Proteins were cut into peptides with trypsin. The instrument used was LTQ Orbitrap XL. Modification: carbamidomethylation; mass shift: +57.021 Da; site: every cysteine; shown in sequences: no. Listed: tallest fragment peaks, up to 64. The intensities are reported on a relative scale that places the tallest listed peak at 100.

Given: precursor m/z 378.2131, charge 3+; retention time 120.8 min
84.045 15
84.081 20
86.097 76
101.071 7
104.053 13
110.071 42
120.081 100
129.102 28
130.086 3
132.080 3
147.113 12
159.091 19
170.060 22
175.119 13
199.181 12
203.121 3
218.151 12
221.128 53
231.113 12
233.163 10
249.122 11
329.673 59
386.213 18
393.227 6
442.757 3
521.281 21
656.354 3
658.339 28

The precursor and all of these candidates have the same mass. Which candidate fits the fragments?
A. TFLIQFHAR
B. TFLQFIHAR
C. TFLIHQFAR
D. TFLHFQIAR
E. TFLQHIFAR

C, sequence TFLIHQFAR. Matched b and y ion counts: 6 for A, 4 for B, 8 for C, 4 for D and 5 for E.

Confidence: very high, 99%
Identified fragments:
84.045  immonium Q-NH3
86.097  immonium L/I
101.071  immonium Q
110.071  immonium H
120.081  immonium F
175.119  y1
221.128  a2
231.113  b2-H2O
249.122  b2
329.673  y5^2
386.213  y6^2
393.227  y3
442.757  y7^2
521.281  y4
658.339  y5